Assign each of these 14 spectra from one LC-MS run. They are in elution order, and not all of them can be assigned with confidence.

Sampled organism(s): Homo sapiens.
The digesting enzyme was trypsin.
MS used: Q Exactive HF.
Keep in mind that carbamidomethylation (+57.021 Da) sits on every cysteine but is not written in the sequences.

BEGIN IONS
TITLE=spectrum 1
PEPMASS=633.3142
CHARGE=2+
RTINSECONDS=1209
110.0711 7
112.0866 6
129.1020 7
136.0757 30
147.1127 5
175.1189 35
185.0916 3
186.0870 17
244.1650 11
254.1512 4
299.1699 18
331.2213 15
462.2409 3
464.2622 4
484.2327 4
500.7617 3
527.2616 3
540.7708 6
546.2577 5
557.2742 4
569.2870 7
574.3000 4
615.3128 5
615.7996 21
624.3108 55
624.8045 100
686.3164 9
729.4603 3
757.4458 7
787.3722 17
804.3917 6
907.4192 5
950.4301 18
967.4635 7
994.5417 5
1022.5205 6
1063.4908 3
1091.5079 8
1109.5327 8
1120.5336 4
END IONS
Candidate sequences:
- QGIYTENERR (very high, 99%)
Theoretical neutral mass: 1264.6160 Da
Precursor error: -1.7 ppm
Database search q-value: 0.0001
Source protein: G-protein coupled receptor 143 (GPR143, P51810)
Protein's organism: Homo sapiens
Fragment matches: y1 = 175.1189 | y2 = 331.2213 | y4 = 574.3000 | y6 = 804.3917 | y7 = 967.4635 | y7++ = 484.2327 | y8++ = 540.7708 | y9++ = 569.2870 | b2 = 186.0870 | b3 = 299.1699 | b4 = 462.2409 | b9 = 1091.5079 | b9++ = 546.2577 | y4-NH3 = 557.2742 | y5-NH3 = 686.3164 | y6-NH3 = 787.3722 | y7-NH3 = 950.4301 | y9-NH3 = 1120.5336 | precursor-H2O++ = 624.3108 | precursor-NH3++ = 624.8045 | immonium R-NH3 = 112.0866 | immonium Y = 136.0757

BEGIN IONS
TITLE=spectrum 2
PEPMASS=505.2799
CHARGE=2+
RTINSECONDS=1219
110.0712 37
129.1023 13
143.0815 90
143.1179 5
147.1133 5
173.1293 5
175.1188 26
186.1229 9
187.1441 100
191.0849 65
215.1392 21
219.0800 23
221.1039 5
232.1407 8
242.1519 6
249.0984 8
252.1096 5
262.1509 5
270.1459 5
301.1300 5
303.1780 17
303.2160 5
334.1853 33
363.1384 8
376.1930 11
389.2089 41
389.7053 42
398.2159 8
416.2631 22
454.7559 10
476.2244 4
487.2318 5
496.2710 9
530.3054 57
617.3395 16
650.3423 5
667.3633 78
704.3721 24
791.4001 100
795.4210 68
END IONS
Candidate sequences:
- TLQHNLAGR (very high, 99%)
Theoretical neutral mass: 1008.5465 Da
Precursor error: -1.2 ppm
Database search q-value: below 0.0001
Source protein: UDP-sugar transporter protein SLC35A5 (SLC35A5, Q9BS91)
Protein's organism: Homo sapiens
Fragment matches: y1 = 175.1188 | y2 = 232.1407 | y3 = 303.1780 | y4 = 416.2631 | y5 = 530.3054 | y6 = 667.3633 | y6++ = 334.1853 | y7 = 795.4210 | y7++ = 398.2159 | y8++ = 454.7559 | b2 = 215.1392 | y6-NH3 = 650.3423 | y7-NH3++ = 389.7053 | a2 = 187.1441 | precursor-H2O++ = 496.2710 | internal-LQ = 242.1519 | internal-HN = 252.1096 | immonium H = 110.0712

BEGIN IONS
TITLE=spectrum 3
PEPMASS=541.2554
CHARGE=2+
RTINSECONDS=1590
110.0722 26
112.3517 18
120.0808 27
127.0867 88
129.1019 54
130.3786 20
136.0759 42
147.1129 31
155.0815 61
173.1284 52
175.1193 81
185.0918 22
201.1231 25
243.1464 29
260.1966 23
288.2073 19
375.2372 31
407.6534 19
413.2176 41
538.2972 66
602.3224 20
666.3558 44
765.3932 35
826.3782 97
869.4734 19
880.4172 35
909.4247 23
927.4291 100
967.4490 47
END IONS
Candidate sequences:
- GPTCQYSLR (high, 90%)
Theoretical neutral mass: 1080.5022 Da
Precursor error: -5.5 ppm
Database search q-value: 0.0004
Source protein: Isoform 10 of Disintegrin and metalloproteinase domain-containing protein 15 (ADAM15, Q13444-10)
Protein's organism: Homo sapiens
Fragment matches: y1 = 175.1193 | y2 = 288.2073 | y3 = 375.2372 | y4 = 538.2972 | y5 = 666.3558 | y6 = 826.3782 | y7 = 927.4291 | b2 = 155.0815 | y7-H2O = 909.4247 | a2 = 127.0867 | internal-SL-CO = 173.1284 | internal-SL = 201.1231 | immonium Y = 136.0759

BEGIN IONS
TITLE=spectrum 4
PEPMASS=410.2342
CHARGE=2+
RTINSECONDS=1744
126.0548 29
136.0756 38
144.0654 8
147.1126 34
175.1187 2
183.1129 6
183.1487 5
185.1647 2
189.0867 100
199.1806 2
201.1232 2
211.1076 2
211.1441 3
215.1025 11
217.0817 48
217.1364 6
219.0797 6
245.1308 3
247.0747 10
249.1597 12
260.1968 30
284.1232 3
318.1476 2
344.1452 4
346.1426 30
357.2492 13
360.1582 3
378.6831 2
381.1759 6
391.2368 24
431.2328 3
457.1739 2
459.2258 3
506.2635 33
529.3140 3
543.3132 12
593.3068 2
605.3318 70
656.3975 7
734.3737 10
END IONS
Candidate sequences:
- YLGEPIK (very high, 99%)
Theoretical neutral mass: 818.4538 Da
Precursor error: +0.1 ppm
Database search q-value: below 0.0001
Source protein: Beta-galactosidase-1-like protein 2 (GLB1L2, Q8IW92)
Protein's organism: Homo sapiens
Fragment matches: y1 = 147.1126 | y2 = 260.1968 | y3 = 357.2492 | y5 = 543.3132 | y6 = 656.3975 | a2 = 249.1597 | internal-GEP = 284.1232 | immonium Y = 136.0756
Apparently also in the isolation window: SEVDMLK (2+, m/z 411.21): b2 = 217.0817 | y3 = 391.2368 | y4 = 506.2635 | y5 = 605.3318 | y6 = 734.3737

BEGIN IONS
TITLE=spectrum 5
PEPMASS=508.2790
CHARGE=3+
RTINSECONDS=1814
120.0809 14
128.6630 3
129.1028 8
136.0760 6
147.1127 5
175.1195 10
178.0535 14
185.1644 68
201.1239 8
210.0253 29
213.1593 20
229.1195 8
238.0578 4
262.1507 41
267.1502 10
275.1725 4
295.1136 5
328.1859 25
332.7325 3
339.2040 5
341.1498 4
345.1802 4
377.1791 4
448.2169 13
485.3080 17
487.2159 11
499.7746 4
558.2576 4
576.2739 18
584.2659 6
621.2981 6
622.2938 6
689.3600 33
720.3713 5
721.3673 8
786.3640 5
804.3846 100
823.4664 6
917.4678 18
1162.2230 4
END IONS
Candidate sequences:
- DKNEPVQNLPIQK (high, 90%)
Theoretical neutral mass: 1521.8151 Da
Precursor error: +0.0 ppm
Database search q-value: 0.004
Source protein: Phospholipase D1 (PLD1, Q13393)
Protein's organism: Homo sapiens
Fragment matches: y1 = 147.1127 | y2 = 275.1725 | y4 = 485.3080 | b4 = 487.2159 | b5 = 584.2659 | y1-H2O = 129.1028 | y7-NH3 = 823.4664 | b3-NH3 = 341.1498
Apparently also in the isolation window: VLDLQADSR (2+, m/z 508.77): y1 = 175.1195 | b2 = 213.1593 | y2 = 262.1507 | b3 = 328.1859 | y3 = 377.1791 | y4 = 448.2169 | y5 = 576.2739 | y6 = 689.3600 | y7 = 804.3846 | y8 = 917.4678

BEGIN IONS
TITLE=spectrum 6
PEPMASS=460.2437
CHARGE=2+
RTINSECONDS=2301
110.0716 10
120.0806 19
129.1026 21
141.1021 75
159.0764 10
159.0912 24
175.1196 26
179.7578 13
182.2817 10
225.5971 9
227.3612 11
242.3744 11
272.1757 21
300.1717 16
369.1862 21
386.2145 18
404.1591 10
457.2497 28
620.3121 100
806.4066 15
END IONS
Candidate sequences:
- LWYAPNR (very high, 99%)
Theoretical neutral mass: 918.4712 Da
Precursor error: +1.8 ppm
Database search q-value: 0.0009
Source protein: Tyrosine-protein kinase JAK1 (JAK1, P23458)
Protein's organism: Homo sapiens
Fragment matches: y1 = 175.1196 | y3 = 386.2145 | y4 = 457.2497 | y5 = 620.3121 | y6 = 806.4066 | b2 = 300.1717 | y3-NH3 = 369.1862 | a2 = 272.1757 | immonium W = 159.0912

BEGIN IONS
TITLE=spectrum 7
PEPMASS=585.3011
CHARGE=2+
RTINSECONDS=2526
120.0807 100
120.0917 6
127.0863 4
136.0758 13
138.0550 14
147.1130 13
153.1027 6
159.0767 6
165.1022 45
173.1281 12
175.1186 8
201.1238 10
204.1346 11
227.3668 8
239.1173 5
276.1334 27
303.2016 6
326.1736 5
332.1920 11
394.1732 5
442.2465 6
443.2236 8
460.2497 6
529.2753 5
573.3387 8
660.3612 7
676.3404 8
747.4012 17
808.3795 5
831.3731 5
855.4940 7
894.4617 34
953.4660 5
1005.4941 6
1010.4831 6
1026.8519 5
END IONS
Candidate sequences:
- FQFSSLQQGK (very high, 99%)
Theoretical neutral mass: 1168.5877 Da
Precursor error: -0.0 ppm
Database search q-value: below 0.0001
Source protein: Major facilitator superfamily domain-containing protein 10 (MFSD10, Q14728)
Protein's organism: Homo sapiens
Fragment matches: y1 = 147.1130 | y2 = 204.1346 | y3 = 332.1920 | y4 = 460.2497 | y5 = 573.3387 | y6 = 660.3612 | y7 = 747.4012 | y8 = 894.4617 | b2 = 276.1334 | y4-NH3 = 443.2236 | b9-H2O = 1005.4941 | internal-SL-CO = 173.1281 | internal-SL = 201.1238 | immonium F = 120.0807

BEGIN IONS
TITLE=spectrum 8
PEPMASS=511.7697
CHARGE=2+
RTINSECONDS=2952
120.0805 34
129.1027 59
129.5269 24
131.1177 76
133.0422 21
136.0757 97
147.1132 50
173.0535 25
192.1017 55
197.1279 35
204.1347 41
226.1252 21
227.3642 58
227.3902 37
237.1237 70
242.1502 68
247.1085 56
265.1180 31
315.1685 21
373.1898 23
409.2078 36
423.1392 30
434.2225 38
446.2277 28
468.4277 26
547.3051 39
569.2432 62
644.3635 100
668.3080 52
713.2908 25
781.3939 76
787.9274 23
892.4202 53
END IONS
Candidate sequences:
- LQLVCFDK (very high, 99%)
Theoretical neutral mass: 1021.5267 Da
Precursor error: -1.8 ppm
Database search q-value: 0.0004
Source protein: Polyamine-transporting ATPase 13A2 (ATP13A2, Q9NQ11)
Protein's organism: Homo sapiens
Fragment matches: y1 = 147.1132 | y3 = 409.2078 | y4 = 569.2432 | y5 = 668.3080 | y6 = 781.3939 | b2 = 242.1502 | y1-H2O = 129.1027 | y7-NH3 = 892.4202 | y7-H2O++ = 446.2277 | internal-LVC = 373.1898 | immonium F = 120.0805 | immonium C(cam) = 133.0422

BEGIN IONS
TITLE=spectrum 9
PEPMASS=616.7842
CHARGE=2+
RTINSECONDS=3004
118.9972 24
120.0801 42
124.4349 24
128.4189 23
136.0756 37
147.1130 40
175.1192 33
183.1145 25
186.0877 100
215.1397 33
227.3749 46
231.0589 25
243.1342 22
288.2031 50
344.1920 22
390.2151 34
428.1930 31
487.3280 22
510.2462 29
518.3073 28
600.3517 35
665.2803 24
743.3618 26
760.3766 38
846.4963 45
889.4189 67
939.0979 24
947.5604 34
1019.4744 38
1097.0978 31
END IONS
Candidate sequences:
- DDIECPLGWK (very high, 99%)
Theoretical neutral mass: 1231.5543 Da
Precursor error: -0.4 ppm
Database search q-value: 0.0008
Source protein: Dysferlin (DYSF, O75923)
Protein's organism: Homo sapiens
Fragment matches: y1 = 147.1130 | y3 = 390.2151 | y5 = 600.3517 | y6 = 760.3766 | y7 = 889.4189 | b2 = 231.0589 | y6-NH3 = 743.3618 | internal-CPLG = 428.1930

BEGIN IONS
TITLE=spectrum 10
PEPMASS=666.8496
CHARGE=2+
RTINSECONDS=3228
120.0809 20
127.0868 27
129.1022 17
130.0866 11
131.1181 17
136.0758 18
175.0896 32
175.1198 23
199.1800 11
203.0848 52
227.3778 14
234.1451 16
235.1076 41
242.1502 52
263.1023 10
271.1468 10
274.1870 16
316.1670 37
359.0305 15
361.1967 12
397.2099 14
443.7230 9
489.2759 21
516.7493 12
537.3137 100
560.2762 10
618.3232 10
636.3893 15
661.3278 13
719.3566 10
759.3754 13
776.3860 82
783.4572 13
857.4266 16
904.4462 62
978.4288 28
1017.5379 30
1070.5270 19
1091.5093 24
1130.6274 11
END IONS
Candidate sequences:
- AMLLQGTESLNR (very high, 99%)
Theoretical neutral mass: 1331.6867 Da
Precursor error: -1.6 ppm
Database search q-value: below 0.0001
Source protein: Vesicle transport through interaction with t-SNAREs homolog 1B (VTI1B, Q9UEU0)
Protein's organism: Homo sapiens
Fragment matches: y1 = 175.1198 | y4 = 489.2759 | y5 = 618.3232 | y6 = 719.3566 | y7 = 776.3860 | y8 = 904.4462 | y9 = 1017.5379 | y10 = 1130.6274 | b2 = 203.0848 | b3 = 316.1670 | y7-NH3 = 759.3754 | y8-H2O++ = 443.7230 | a2 = 175.0896 | internal-LQ = 242.1502

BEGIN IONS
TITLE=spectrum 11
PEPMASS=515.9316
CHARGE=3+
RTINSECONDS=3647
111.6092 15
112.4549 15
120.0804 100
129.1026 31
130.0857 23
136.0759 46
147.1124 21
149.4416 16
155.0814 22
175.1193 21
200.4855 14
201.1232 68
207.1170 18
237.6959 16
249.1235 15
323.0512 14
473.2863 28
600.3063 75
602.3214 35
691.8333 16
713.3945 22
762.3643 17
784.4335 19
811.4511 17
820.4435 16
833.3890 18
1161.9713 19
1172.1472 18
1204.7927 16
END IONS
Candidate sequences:
- RADTVGLACEAINR (high, 90%)
Theoretical neutral mass: 1544.7729 Da
Precursor error: +0.0 ppm
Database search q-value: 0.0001
Source protein: DnaJ homolog subfamily C member 13 (DNAJC13, O75165)
Protein's organism: Homo sapiens
Fragment matches: y1 = 175.1193 | y4 = 473.2863 | y5 = 602.3214 | y6 = 762.3643 | y7 = 833.3890 | b6 = 600.3063 | b7 = 713.3945 | b8 = 784.4335

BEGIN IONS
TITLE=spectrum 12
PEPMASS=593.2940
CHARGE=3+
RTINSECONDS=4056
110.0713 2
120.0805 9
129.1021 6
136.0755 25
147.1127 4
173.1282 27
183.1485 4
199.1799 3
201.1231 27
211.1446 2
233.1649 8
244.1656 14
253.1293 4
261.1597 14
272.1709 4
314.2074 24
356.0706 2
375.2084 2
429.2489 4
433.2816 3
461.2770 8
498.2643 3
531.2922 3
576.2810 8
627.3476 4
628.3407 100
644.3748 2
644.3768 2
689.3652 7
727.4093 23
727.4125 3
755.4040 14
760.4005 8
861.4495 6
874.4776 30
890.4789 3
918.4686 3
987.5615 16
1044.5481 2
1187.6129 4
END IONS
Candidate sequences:
- EPPETGVPDLCLEPPK (low, 60%)
- QMTTEKQKQDANMPK (very low, 5%)
Fragment matches for the leading candidate: y1 = 147.1127 | y2 = 244.1656 | y1-H2O = 129.1021

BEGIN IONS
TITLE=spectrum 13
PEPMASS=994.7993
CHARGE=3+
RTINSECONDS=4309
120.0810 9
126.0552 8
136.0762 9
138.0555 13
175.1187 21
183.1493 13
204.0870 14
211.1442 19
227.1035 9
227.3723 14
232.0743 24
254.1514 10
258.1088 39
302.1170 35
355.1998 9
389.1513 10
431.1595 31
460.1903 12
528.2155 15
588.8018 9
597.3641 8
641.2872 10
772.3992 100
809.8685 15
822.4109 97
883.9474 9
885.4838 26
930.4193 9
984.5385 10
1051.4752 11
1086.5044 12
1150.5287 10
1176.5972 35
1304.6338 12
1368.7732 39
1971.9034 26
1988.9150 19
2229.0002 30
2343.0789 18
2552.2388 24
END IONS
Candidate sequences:
- (+42.01)-MQEPLLGAEGPDYDTFPEKPPPSPGDR (high, 90%)
Theoretical neutral mass: 2981.3753 Da
Precursor error: +0.3 ppm
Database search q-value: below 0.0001
Source protein: Solute carrier family 2, facilitated glucose transporter member 6 (SLC2A6, Q9UGQ3)
Protein's organism: Homo sapiens
Fragment matches: y1 = 175.1187 | y8 = 822.4109 | y11 = 1176.5972 | y11++ = 588.8018 | y18 = 1971.9034 | y20++ = 1086.5044 | y21 = 2229.0002 | y24 = 2552.2388 | b2 = 302.1170 | b3 = 431.1595 | b4 = 528.2155 | b5 = 641.2872 | b10-NH3 = 1051.4752 | internal-PL-CO = 183.1493 | internal-PL = 211.1442 | internal-EP = 227.1035 | internal-QE = 258.1088 | internal-PEK = 355.1998 | immonium F = 120.0810 | immonium Y = 136.0762

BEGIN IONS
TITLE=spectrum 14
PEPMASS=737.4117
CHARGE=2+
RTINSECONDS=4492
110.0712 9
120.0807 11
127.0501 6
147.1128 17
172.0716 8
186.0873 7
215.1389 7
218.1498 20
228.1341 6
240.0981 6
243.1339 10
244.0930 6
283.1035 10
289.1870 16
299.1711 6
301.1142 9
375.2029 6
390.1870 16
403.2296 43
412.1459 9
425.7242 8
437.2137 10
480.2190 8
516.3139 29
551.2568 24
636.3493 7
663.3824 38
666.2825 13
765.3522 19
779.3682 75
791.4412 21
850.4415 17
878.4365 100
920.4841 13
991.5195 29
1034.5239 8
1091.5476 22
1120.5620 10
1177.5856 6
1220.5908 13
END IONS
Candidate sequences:
- QSNGIFPGREKLK (low, 60%)
Fragment matches: y1 = 147.1128 | immonium F = 120.0807
Apparently also in the isolation window: LGEHNIDVLEGNEQFINAAK (3+, m/z 737.71): y2 = 218.1498 | y3 = 289.1870 | y4 = 403.2296 | b4 = 437.2137 | y5 = 516.3139 | b5 = 551.2568 | y6 = 663.3824 | b7 = 779.3682 | y7 = 791.4412 | b8 = 878.4365 | y8 = 920.4841 | b9 = 991.5195 | y9 = 1034.5239 | y10 = 1091.5476 | b10 = 1120.5620 | b11 = 1177.5856 | y11 = 1220.5908